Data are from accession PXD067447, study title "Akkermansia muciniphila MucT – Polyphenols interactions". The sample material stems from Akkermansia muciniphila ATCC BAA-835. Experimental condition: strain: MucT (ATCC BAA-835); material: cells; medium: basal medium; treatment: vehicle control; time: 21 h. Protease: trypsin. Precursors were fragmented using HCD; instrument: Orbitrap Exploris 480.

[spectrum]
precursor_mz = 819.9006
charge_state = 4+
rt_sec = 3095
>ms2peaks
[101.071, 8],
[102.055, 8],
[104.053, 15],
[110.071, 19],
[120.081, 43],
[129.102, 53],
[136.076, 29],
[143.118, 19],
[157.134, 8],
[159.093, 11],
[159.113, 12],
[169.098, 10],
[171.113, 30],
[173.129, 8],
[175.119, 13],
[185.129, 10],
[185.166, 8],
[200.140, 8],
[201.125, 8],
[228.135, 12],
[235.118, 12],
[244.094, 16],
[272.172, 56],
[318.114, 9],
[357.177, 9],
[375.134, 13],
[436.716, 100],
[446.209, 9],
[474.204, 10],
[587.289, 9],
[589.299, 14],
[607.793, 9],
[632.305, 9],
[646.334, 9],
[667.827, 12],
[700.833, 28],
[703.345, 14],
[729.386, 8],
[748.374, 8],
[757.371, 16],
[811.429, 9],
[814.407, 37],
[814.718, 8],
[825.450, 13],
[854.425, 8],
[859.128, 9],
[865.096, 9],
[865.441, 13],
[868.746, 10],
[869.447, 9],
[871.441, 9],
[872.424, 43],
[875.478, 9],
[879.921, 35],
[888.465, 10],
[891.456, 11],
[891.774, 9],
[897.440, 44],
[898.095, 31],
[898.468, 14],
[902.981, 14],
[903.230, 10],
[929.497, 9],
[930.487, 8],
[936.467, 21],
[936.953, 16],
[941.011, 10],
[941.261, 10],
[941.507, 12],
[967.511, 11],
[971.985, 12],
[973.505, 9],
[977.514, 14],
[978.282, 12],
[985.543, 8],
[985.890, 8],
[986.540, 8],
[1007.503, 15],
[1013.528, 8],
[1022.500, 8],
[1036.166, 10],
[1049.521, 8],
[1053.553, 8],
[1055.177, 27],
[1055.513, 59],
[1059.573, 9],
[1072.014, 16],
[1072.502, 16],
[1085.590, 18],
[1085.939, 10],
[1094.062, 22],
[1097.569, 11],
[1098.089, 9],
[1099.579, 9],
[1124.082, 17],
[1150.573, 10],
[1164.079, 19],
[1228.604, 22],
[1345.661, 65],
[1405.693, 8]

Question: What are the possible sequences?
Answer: IGGEMVPHEALEAAIMNIWNLDPADEERR
Confidence in the match: 0.99
Other contenders: -

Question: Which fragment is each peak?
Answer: 102.06 = Imm-E, 104.05 = Imm-M, 110.07 = Imm-H, 143.12 = a2, 157.13 = internal-AL-CO, 159.09 = Imm-W, 169.10 = internal-PA, 171.11 = b2, 175.12 = y1, 185.13 = internal-AL, 200.14 = a3, 228.14 = b3, 235.12 = internal-PH, 244.09 = internal-GGE, 318.11 = internal-GEM, 357.18 = b4, 375.13 = internal-GGEM, 436.72 = y7²⁺, 587.29 = b6, 589.30 = y4, 607.79 = y10²⁺, 632.31 = b12²⁺, 667.83 = b13²⁺, 700.83 = y11²⁺, 703.35 = b14²⁺, 748.37 = y12-H2O²⁺, 757.37 = y12²⁺, 814.41 = y13²⁺, 854.43 = y7-H2O, 865.10 = y22³⁺, 872.42 = y7, 879.92 = y14²⁺, 897.44 = y23³⁺, 936.47 = y15²⁺, 971.99 = y16²⁺, 1007.50 = y17²⁺, 1036.17 = y27³⁺, 1055.18 = y28³⁺, 1055.51 = y28³⁺ M+1, 1072.01 = y18²⁺, 1164.08 = y20²⁺, 1228.60 = y21²⁺, 1345.66 = y23²⁺, 1405.69 = b14

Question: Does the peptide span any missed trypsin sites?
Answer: Missed cleavage count: 1; located after R28.

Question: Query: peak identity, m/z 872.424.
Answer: m/z 872.424 is assigned as y7, that is, the last 7 residues (PADEERR), charge 1+.

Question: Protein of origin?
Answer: AMP-dependent synthetase and ligase (Amuc_1720, B2UMI2), residues 608 to 636.

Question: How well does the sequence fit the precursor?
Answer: Error in ppm: +0.9 (calculated m/z 819.8999).